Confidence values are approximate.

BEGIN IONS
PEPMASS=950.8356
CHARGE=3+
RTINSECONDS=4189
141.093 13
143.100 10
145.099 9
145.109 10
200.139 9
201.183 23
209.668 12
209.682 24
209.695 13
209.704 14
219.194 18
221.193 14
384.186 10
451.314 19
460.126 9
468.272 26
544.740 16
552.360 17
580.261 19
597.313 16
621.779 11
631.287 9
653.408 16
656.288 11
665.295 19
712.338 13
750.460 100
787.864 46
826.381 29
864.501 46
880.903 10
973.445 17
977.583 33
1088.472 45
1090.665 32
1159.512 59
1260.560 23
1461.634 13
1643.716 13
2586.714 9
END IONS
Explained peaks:
| m/z | ion |
|---|---|
| 451.314 | y1+ +K[iTRAQ8plex] |
| 552.360 | y2+ +T |
| 653.408 | y3+ +T |
| 750.460 | y4+ +P |
| 864.501 | y5+ +N |
| 977.583 | y6+ +I |
| 1090.665 | y7+ +I |
| 468.272 | b1+ +[iTRAQ8plex]-Y |
| 597.313 | b2+ +E |
| 712.338 | b3+ +D |
| 826.381 | b4+ +N |
| 973.445 | b5+ +F |
| 1088.472 | b6+ +D |
| 1159.512 | b7+ +A |
| 1260.560 | b8+ +T |
| 1461.634 | b10+ +SN |
Call: [iTRAQ8plex]-YEDNFDATSNLSVIINPTTK[iTRAQ8plex]
Posterior probability: 99%
Modifications: an iTRAQ 8-plex tag on the N-terminus and an iTRAQ 8-plex tag on K20; Calculated mass: 2849.4908 Da; Error: -2.1 ppm; Explained intensity: 59%; Bonds covered: 16 of 19; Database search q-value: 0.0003

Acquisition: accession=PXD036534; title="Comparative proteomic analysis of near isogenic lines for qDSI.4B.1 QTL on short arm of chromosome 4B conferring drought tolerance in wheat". Sample species: Triticum aestivum. Recorded for this sample: strain: near-isogenic line pair qDSI.4B.1-8; material: flag leaf; time: 7 days after anthesis; fraction: 8. Cleaved with trypsin. Analysis was carried out on Q Exactive HF.